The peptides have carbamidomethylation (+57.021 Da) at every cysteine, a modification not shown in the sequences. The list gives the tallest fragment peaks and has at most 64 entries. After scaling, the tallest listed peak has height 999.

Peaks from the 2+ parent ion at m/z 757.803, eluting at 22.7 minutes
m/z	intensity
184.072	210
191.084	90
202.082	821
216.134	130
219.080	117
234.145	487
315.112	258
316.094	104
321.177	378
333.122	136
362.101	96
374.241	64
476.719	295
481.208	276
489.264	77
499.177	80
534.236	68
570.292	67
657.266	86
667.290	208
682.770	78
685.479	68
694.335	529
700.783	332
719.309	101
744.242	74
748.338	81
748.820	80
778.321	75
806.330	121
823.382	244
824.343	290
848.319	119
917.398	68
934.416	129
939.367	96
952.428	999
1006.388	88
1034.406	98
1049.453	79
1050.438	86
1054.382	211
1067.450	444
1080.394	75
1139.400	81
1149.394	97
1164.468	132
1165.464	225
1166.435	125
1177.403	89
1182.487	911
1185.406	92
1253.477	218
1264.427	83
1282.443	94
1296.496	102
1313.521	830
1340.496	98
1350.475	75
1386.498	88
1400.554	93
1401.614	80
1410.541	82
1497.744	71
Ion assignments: y2 (234.145) | y3 (321.177) | y4 (481.208) | y5 (667.290) | y6 (823.382) | y7 (952.428) | y7++ (476.719) | y8 (1067.450) | y8++ (534.236) | y9 (1182.487) | y10 (1313.521) | y10++ (657.266) | y11 (1400.554) | y11++ (700.783) | b2 (202.082) | b3 (333.122) | b7 (848.319) | b8 (1034.406) | y2-H2O (216.134) | y7-H2O (934.416) | y8-H2O (1049.453) | y8-NH3 (1050.438) | y9-H2O (1164.468) | y9-NH3 (1165.464) | y10-NH3 (1296.496) | b2-H2O (184.072) | b3-H2O (315.112) | b3-NH3 (316.094) | b9-NH3 (1177.403) | b10-NH3 (1264.427) | b11-H2O (1350.475) | SM-CO internal (191.084) | SM internal (219.080) | MDD internal (362.101)
Call: NSMDDERWCSSK 99%
Modified residues: only the fixed ones
Chemical formula: C59H91N19O24S2
Theoretical neutral mass: 1513.5926 Da
Backbone bonds with an ion: 10 of 11
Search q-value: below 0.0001
Organism: Leishmania mexicana
Order not shown by the fragments: S11-K12

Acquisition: Taxon: Leishmania mexicana MHOM/GT/2001/U1103. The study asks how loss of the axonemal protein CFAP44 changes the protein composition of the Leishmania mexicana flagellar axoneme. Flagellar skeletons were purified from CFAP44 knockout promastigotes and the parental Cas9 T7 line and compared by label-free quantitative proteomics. Recorded for this sample: strain: MHOM/GT/2001/U1103 Cas9 T7; material: flagellar skeletons (axonemes) of promastigotes; genotype: parental (Cas9 T7); extract: detergent- and salt-insoluble flagellar skeleton fraction. Protein cleavage by trypsin. Which instrument and fragmentation? Q Exactive and HCD.